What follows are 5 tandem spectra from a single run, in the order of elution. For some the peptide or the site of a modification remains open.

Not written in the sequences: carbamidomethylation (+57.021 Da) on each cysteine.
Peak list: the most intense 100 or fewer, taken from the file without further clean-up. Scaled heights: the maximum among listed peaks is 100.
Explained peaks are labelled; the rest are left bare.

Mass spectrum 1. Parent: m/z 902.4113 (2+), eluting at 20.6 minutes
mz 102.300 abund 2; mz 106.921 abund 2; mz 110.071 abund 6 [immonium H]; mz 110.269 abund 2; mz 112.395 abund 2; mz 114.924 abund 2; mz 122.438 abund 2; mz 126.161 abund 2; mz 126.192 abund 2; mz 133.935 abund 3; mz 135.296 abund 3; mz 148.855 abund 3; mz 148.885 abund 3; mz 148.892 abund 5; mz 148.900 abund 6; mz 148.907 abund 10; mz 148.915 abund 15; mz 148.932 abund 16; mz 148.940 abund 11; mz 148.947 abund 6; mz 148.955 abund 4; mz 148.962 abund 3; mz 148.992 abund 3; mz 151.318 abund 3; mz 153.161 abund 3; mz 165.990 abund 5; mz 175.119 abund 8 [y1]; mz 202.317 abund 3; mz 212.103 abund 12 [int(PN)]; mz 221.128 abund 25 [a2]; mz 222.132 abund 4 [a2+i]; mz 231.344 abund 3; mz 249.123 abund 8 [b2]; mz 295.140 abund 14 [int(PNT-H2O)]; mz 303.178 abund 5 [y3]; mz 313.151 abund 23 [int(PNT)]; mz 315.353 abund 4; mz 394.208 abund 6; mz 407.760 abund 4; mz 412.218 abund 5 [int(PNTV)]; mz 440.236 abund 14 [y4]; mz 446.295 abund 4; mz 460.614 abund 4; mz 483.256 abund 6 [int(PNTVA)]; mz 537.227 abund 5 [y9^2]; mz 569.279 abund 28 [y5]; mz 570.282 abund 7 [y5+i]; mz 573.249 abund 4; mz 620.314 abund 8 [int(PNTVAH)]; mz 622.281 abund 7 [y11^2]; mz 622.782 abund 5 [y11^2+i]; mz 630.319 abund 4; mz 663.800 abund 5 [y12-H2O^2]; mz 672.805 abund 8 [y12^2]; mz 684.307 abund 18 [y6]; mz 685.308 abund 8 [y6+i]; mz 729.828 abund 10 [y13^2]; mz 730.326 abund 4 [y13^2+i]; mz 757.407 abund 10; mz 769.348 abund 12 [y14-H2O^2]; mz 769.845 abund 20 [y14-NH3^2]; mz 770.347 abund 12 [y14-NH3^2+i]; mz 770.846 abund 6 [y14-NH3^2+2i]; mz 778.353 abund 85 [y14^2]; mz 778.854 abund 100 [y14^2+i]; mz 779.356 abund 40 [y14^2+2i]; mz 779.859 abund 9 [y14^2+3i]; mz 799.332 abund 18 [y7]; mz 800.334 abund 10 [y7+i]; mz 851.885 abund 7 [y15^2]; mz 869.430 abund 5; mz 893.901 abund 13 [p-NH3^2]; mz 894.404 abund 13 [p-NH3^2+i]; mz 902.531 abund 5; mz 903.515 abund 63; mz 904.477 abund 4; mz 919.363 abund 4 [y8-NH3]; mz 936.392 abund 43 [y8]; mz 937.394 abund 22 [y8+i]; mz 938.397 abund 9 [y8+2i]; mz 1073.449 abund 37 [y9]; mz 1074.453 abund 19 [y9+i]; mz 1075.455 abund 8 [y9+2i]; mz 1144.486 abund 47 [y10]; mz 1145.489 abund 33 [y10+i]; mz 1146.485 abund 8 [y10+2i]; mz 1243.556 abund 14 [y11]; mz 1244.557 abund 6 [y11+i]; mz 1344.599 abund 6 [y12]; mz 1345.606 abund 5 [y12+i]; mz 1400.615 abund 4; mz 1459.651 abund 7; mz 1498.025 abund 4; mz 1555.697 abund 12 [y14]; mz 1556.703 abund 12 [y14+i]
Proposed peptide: TFPNTVAHHDDEHGAR
Est. probability: 99%
PTMs: none; Monoisotopic mass: 1802.8085 Da; Intensity explained: 77%; Cleavages seen: 14 of 15; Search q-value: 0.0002

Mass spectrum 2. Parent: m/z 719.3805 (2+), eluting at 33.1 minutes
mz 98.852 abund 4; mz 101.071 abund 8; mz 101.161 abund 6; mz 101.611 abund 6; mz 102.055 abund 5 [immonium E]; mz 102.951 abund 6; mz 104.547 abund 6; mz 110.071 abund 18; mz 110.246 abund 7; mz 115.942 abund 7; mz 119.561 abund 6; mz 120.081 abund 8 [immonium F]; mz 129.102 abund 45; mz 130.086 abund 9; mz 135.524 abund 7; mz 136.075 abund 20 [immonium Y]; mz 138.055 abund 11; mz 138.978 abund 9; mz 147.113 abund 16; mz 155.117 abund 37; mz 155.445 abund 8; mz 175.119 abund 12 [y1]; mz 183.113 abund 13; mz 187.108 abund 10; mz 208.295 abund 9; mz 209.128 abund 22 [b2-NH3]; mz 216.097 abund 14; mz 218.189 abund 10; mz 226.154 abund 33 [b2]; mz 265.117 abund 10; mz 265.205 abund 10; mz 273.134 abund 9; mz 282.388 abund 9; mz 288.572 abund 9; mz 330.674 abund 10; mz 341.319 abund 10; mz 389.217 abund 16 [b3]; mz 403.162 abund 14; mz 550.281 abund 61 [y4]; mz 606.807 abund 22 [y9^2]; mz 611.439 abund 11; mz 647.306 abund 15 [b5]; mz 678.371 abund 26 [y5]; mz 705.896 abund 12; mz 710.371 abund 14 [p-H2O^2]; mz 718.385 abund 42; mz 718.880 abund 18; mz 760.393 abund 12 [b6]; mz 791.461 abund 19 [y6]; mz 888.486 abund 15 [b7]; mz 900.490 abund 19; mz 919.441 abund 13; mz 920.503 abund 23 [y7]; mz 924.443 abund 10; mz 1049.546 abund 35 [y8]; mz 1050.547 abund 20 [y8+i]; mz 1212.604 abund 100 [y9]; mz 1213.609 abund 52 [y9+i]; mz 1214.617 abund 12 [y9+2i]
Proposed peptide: [Delta:H(2)C(2)]-AKYEELKPMFR
Est. probability: 85%
PTMs: an acetaldehyde adduct on the N-terminus; Monoisotopic mass: 1436.7486 Da; Intensity explained: 53%; Cleavages seen: 7 of 10; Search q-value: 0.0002

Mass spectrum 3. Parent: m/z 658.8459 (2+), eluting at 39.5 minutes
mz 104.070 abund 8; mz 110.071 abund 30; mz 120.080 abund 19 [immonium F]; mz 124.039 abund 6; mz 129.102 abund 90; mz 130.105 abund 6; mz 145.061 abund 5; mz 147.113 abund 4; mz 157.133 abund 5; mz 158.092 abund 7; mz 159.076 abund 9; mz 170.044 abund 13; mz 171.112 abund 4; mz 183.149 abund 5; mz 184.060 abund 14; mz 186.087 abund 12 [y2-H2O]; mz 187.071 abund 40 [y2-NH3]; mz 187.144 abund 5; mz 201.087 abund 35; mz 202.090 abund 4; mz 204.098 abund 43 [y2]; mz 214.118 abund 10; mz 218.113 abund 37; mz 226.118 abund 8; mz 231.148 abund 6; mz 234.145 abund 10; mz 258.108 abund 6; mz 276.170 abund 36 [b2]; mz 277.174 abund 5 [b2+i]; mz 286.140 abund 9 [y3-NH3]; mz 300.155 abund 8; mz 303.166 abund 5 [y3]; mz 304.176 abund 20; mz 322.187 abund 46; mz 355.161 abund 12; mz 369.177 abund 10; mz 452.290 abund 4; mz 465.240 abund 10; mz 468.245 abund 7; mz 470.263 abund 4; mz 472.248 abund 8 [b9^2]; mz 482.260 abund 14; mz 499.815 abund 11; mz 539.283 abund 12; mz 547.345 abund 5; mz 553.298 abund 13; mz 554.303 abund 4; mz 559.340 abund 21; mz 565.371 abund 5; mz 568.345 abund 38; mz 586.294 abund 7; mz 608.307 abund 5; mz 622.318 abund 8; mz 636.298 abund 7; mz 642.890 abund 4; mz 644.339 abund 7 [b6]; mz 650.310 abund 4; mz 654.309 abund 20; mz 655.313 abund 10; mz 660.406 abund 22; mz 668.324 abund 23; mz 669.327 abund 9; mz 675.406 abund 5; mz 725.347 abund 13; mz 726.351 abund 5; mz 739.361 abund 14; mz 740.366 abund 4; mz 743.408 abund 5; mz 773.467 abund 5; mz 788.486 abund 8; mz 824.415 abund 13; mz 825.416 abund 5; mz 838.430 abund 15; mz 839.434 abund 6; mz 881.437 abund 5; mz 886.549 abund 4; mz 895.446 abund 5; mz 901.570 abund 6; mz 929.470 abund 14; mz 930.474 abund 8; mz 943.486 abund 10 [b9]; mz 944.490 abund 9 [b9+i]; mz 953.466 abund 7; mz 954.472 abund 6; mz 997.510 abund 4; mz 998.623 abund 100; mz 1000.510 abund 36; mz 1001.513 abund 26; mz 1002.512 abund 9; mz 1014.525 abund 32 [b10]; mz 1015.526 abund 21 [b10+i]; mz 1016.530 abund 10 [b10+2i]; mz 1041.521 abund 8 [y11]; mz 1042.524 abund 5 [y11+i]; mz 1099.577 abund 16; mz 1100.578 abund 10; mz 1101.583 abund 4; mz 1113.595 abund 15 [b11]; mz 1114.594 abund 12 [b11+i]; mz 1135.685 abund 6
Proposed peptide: FKPGAE[Methyl]LADAVNA
Est. probability: 80%

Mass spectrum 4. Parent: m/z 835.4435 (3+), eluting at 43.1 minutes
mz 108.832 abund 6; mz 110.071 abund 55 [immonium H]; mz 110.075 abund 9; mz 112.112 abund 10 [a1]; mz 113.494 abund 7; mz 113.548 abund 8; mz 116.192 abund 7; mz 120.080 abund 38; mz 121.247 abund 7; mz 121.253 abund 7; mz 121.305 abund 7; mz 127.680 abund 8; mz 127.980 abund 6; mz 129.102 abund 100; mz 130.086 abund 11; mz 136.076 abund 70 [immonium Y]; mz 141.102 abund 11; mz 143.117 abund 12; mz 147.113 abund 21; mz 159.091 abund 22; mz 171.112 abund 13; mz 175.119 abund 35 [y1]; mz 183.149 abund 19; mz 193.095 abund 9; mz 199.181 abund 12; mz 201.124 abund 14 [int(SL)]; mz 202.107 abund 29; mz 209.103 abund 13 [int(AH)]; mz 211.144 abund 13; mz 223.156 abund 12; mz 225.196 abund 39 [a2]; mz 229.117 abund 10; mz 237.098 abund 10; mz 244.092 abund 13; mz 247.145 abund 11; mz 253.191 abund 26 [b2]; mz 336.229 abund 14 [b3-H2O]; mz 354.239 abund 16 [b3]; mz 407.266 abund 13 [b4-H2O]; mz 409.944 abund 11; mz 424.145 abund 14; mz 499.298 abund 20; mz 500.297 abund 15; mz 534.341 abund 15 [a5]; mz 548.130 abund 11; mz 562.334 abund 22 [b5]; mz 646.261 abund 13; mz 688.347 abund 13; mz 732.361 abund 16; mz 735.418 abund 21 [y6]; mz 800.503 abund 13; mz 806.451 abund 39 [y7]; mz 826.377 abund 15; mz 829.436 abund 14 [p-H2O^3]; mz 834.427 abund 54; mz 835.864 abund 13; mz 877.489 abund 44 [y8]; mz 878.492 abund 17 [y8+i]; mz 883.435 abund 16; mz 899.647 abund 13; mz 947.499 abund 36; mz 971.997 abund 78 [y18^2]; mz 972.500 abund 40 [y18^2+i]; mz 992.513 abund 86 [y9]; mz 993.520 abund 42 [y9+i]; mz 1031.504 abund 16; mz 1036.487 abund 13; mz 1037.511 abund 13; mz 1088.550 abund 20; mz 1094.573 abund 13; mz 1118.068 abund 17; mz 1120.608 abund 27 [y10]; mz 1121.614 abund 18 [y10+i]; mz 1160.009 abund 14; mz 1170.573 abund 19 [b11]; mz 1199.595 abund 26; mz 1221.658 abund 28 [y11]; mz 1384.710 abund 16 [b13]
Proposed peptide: [Delta:H(2)C(2)]-LLTAHPSSSYSLTKDAAGQYVLR
Est. probability: 80%

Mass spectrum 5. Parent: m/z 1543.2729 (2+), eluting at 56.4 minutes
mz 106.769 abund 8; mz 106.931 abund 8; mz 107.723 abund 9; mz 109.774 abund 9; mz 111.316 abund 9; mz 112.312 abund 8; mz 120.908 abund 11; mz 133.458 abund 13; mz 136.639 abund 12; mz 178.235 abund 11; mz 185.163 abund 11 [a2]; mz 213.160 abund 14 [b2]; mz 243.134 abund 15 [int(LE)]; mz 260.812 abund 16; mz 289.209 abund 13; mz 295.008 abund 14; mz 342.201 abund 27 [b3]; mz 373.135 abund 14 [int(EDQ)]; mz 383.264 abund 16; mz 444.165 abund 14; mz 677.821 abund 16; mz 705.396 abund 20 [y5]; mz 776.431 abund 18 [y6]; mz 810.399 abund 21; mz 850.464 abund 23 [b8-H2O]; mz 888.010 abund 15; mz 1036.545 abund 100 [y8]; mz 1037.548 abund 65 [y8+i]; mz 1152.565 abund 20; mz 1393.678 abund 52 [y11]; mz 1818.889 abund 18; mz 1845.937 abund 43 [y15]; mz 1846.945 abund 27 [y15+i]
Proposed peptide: VLEVNEALEDQPELINQDPYANW[Dioxidation]ILK
Est. probability: 35%

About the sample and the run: Sample organism: Prevotella intermedia ATCC 25611 = DSM 20706. Enzyme: trypsin. Instrument for these spectra: Orbitrap Fusion Lumos.